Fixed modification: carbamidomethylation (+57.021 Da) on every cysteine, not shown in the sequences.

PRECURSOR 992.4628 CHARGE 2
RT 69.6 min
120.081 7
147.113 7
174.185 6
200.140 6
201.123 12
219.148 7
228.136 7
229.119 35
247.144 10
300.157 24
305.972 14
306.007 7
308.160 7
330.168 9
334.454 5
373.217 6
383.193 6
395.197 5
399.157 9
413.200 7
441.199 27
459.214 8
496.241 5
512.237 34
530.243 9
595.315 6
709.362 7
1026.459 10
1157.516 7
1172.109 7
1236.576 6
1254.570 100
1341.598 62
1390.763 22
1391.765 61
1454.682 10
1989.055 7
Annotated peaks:
y1 147.113
internal-LS 201.123
internal-LD 229.119
internal-LDA 300.157
internal-TLD 330.168
b4-H2O 441.199
b4 459.214
y4 496.241
b5-H2O 512.237
b5 530.243
y5 595.315
y6 709.362
y9 1026.459
y10 1157.516
y11-H2O 1236.576
y11 1254.570
y12 1341.598
y13 1454.682
Interpretation: ETLDALSPMTTDNVEGYK (confident)
Mods: none | Chemical formula: C84H134N20O33S | Calculated monoisotopic mass: 1982.9143 Da | Precursor error: -1.6 ppm | Cleavages seen: 10 of 17 | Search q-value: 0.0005 | From protein: D-proline reductase proprotein prdA (prdA, Q17ZY9) | Position in protein: 67-84

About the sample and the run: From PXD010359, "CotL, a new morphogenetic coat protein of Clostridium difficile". Source organism: Clostridioides difficile 630. The protease here was trypsin. MS/MS on Q Exactive HF, fragmentation by HCD.